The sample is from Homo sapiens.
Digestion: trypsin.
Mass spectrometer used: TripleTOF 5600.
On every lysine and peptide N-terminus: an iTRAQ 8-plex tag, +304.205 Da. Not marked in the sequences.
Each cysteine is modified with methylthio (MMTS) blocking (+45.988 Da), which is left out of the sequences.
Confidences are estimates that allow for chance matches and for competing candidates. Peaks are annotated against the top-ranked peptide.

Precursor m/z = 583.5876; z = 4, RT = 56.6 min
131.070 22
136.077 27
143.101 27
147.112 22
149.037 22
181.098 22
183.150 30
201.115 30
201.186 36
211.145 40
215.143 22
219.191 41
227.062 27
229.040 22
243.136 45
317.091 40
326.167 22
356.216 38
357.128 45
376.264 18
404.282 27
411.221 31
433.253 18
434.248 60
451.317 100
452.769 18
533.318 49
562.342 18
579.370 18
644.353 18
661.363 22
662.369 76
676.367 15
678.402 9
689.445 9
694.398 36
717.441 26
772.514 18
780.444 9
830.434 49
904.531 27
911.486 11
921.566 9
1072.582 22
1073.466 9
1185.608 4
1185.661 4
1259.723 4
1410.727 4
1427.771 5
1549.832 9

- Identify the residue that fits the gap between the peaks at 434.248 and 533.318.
  A residue mass of 99.068, that of valine (V), matches the observed gap of 99.070.

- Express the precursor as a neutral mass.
  The neutral mass is 2330.321 Da, from (m/z − 1.00728) × 4.

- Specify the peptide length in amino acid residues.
  It has 15 residues.

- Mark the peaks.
  - 451.317: y1 +K
- 579.370: y2 +Q
- 694.398: y3 +D
- 904.531: y5 +PI
- 452.769: y5++
- 1259.723: y8 +LLE
- 434.248: b1 +E
- 533.318: b2 +V
- 662.369: b3 +E
- 830.434: b5 +PA
- 1072.582: b7 +LE
- 1185.661: b8 +L
- 1427.771: b10 +LE
- 562.342: y2-NH3
- 644.353: b3-H2O
- 326.167: int VEP
- 356.216: int LEL
- 411.221: int EPAL

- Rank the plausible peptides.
  EVEPALELLEPIDQK (secure, 99%)